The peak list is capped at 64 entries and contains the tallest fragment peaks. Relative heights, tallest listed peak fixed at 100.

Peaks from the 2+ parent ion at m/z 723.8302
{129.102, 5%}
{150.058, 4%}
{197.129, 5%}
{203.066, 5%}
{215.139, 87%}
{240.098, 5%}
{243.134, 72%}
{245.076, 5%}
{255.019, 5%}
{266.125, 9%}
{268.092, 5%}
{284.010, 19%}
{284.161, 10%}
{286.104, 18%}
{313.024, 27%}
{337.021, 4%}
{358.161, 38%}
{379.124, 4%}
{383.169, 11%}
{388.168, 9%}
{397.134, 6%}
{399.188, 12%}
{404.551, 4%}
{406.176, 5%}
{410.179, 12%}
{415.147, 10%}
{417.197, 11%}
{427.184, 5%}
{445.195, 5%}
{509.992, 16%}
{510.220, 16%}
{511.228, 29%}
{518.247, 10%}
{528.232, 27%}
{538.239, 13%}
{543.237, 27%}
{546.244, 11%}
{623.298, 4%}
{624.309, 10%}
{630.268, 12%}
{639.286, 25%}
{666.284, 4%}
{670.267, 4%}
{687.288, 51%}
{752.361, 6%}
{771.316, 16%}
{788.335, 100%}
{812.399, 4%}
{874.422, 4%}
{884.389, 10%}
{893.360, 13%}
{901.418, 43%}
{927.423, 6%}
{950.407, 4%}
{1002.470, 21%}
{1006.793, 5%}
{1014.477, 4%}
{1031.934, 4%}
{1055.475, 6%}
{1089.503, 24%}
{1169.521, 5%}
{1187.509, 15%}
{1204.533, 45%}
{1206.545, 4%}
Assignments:
150.058 y(1)
406.176 y(3)
543.237 y(4)
630.268 y(5)
687.288 y(6)
788.335 y(7)
901.418 y(8)
1002.470 y(9)
1089.503 y(10)
1204.533 y(11)
243.134 b(2)
358.161 b(3)
445.195 b(4)
546.244 b(5)
388.168 y(3)-H2O
670.267 y(6)-NH3
771.316 y(7)-NH3
884.389 y(8)-NH3
1187.509 y(11)-NH3
427.184 b(4)-H2O
528.232 b(5)-H2O
215.139 a(2)
417.197 a(4)
518.247 a(5)
203.066 int. DS
245.076 int. ED
266.125 int. HQ
383.169 int. TGSH
410.179 int. GSHQ
Best match: LEDSTITGSHQQM
Chance of being right: 0.99
Mods: none
Molecular formula: C58H95N17O24S
Calculated monoisotopic mass: 1445.6457 Da
Precursor mass error: +0.1 ppm
Cleavages seen: 10 of 12
Neutral mass: 1445.646 Da

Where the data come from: The sample under study is from Homo sapiens. Fragmented by HCD.